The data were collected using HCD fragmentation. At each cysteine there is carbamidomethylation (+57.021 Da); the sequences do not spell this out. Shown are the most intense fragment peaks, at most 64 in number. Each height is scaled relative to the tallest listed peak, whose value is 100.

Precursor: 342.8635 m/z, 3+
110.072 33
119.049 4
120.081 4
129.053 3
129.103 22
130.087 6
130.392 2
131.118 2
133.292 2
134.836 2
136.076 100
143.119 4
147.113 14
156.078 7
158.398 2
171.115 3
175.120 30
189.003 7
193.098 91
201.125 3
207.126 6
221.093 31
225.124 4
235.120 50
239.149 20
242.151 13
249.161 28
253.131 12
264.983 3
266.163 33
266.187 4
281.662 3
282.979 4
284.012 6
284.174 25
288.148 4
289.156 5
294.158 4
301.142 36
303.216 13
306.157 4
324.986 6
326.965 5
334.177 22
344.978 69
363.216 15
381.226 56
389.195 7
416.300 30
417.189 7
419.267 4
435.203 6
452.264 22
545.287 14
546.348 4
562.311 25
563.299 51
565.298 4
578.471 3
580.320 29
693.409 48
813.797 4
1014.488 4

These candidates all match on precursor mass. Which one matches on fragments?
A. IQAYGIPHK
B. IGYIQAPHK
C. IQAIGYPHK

Best fit: B
The b and y ions that match come to 4 for A, 8 for B and 4 for C.

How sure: 99%
Fragment ions: 110.072 is imm(H) | 129.103 is y1-H2O | 130.087 is y1-NH3 | 136.076 is imm(Y) | 143.119 is a2 | 147.113 is y1 | 171.115 is b2 | 266.163 is y2-H2O | 284.174 is y2 | 306.157 is int APH | 334.177 is b3 | 363.216 is y3-H2O | 381.226 is y3 | 452.264 is y4 | 563.299 is y5-NH3 | 580.320 is y5 | 693.409 is y6